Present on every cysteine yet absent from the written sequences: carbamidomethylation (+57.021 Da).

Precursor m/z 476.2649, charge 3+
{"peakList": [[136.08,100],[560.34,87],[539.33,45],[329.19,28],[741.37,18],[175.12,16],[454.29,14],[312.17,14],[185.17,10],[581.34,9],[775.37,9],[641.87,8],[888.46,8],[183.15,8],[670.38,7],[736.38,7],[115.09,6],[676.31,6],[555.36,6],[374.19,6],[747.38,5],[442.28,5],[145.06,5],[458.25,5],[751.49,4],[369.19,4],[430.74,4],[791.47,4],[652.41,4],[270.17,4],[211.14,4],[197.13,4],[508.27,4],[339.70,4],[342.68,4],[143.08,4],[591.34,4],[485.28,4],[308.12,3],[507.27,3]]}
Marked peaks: 175.12 [y(1)], 329.19 [y(3)], 442.28 [y(4)], 539.33 [y(5)], 270.17 [y(5)²⁺], 652.41 [y(6)], 751.49 [y(7)], 454.29 [y(8)²⁺], 560.34 [y(10)²⁺], 641.87 [y(11)²⁺], 670.38 [y(12)²⁺], 145.06 [b(2)], 308.12 [b(3)], 676.31 [b(6)], 775.37 [b(7)], 888.46 [b(8)], 312.17 [y(3)-NH3], 747.38 [a(7)], 183.15 [int LP-CO], 211.14 [int LP], 369.19 [int PDR], 581.34 [int PDRVL], 136.08 [imm Y]
Ranked matches:
1. SGYPDRVLPLPGR (confidence 99%)
Mods: none; Chemical formula: C64H103N19O18; Monoisotopic mass: 1425.7728 Da; Explained intensity: 81%; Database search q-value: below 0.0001; Taxon: Frankia alni; Observed mass: 1425.773 Da; Stretches of unproven order: P4-D5, P11-G12

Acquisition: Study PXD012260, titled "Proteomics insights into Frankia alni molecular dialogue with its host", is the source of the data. The sample under study is from Frankia alni ACN14a. Recorded for this sample: strain: ACN14a. Enzyme: trypsin. The mass spectrometer used for acquisition was Q Exactive.